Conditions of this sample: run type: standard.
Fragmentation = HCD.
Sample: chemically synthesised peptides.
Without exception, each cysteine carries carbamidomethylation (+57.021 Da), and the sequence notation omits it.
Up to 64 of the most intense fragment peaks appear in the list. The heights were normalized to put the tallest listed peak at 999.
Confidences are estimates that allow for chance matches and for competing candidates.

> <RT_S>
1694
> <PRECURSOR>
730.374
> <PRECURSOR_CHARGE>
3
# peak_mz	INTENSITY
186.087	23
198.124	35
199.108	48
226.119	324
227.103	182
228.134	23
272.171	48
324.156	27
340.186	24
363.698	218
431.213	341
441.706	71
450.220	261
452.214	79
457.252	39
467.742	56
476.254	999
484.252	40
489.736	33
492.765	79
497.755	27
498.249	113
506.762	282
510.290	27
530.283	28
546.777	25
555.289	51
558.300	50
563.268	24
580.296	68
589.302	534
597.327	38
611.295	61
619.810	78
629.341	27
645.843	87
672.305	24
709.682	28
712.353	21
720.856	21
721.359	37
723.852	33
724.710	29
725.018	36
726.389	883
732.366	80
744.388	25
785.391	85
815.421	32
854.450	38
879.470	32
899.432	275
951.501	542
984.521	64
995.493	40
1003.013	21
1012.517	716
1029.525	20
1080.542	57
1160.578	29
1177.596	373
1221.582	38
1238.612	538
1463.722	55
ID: NASRENLNLPEPQPATGQPR
Chance of being right: 0.99
Modified residues: none
Molecular formula: C91H149N31O32
Stretches of unproven order: N1-A2, S3-N6, G17-Q18, P19-R20
Peak assignments: {"b2": 186.087, "internal PQ-CO": 198.124, "internal PE-CO": 199.108, "internal PQ": 226.119, "internal PE": 227.103, "internal NL": 228.134, "y2": 272.171, "internal PEP": 324.156, "internal LPE": 340.186, "y7++": 363.698, "b8-NH3++": 441.706, "b8++": 450.220, "internal PEPQ": 452.214, "y4": 457.252, "y9-NH3++": 467.742, "y9++": 476.254, "b9-H2O++": 497.755, "b9-NH3++": 498.249, "b9++": 506.762, "b10-NH3++": 546.777, "b10++": 555.289, "y5": 558.300, "y11-H2O++": 580.296, "y11++": 589.302, "b11-NH3++": 611.295, "b11++": 619.810, "y6": 629.341, "y12++": 645.843, "b6": 672.305, "b13-NH3++": 723.852, "y7": 726.389, "b13++": 732.366, "b7": 785.391, "y8": 854.450, "b8": 899.432, "y9": 951.501, "a9": 984.521, "b9-NH3": 995.493, "b9": 1012.517, "y19-NH3++": 1029.525, "y10": 1080.542, "y11-NH3": 1160.578, "y11": 1177.596, "b11-NH3": 1221.582, "b11": 1238.612, "b13": 1463.722}